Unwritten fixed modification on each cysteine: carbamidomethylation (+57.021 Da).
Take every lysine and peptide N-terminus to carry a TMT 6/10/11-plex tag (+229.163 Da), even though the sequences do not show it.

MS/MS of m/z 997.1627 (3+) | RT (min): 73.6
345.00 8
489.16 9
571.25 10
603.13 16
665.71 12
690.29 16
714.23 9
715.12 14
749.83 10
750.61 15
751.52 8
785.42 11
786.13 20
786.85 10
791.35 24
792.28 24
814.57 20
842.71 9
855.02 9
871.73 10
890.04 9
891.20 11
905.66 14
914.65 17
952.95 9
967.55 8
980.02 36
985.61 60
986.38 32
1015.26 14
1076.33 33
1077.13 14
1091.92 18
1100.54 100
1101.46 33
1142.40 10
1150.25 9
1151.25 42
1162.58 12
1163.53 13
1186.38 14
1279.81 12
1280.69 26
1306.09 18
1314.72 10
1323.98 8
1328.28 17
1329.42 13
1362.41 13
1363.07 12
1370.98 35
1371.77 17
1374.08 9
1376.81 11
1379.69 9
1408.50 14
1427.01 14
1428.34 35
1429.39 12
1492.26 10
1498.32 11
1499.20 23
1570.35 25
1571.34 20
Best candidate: AAAQEADGAGSAVVAAGGGSSGQVTSNGSIGR
Certainty: 90%
Modified residues: only the fixed ones | Formula: C117[13C]4H202N39[15N]O48 | Monoisotopic mass: 2988.4700 Da | Mass error: -1.2 ppm | Share of listed intensity explained: 26% | Cleavages seen: 12 of 31 | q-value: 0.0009 | Protein: Putative lipid scramblase CLPTM1 (Clptm1, Q8VBZ3) | Location: 2-33 | Observed mass: 2988.466 Da
Interpreted peaks:
345.00,y3
489.16,y5
571.25,b4
603.13,y6
690.29,y7
785.42,b16++
791.35,y8
842.71,b18++
914.65,b20++
1100.54,b24++
1162.58,y12
1279.81,b28++
1370.98,b30-H2O++
1379.69,b30++
1408.50,b31++

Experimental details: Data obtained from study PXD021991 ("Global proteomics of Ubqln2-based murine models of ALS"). The study covers Homo sapiens and Mus musculus. The sample: material: hippocampus; tmt channels: Ubqln2 knockout and wild type littermates mixed; method: TMT10-plex SPS-MS3, Orbitrap Fusion; fraction: 7. The protein sample was treated with trypsin for digestion. Note that fragmentation was by CID. Fragment masses are of low resolution, good to about 0.5 m/z.